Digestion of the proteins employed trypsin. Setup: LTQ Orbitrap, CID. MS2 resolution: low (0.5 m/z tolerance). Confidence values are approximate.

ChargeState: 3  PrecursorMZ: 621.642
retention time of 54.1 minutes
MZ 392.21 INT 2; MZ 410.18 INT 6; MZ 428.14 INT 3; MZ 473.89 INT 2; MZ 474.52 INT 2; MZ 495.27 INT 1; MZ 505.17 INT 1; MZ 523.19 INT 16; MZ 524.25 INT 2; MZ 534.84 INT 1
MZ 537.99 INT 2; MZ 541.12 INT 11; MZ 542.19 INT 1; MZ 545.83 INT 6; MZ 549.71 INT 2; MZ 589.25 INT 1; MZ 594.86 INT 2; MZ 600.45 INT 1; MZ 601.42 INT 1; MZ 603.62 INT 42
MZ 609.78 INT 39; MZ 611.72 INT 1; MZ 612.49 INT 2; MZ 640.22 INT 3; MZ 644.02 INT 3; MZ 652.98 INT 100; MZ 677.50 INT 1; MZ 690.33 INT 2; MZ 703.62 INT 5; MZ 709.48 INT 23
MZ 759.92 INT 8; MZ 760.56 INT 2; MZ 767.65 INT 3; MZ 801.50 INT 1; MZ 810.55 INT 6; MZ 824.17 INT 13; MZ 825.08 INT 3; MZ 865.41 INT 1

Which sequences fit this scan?
- ENTTIVDGSGAKTDIEGR - 0.99

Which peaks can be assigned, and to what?
473.89 = y9²⁺ | 545.83 = y11²⁺ | 603.62 = y12²⁺ | 652.98 = y13²⁺ | 709.48 = y14²⁺ | 759.92 = y15²⁺ | 810.55 = y16²⁺ | 523.19 = b11²⁺ | 644.02 = y13-H2O²⁺ | 428.14 = b4-H2O | 640.22 = b6-H2O

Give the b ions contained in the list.
b11.

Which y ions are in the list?
y9, y11, y12, y13, y14, y15 and y16.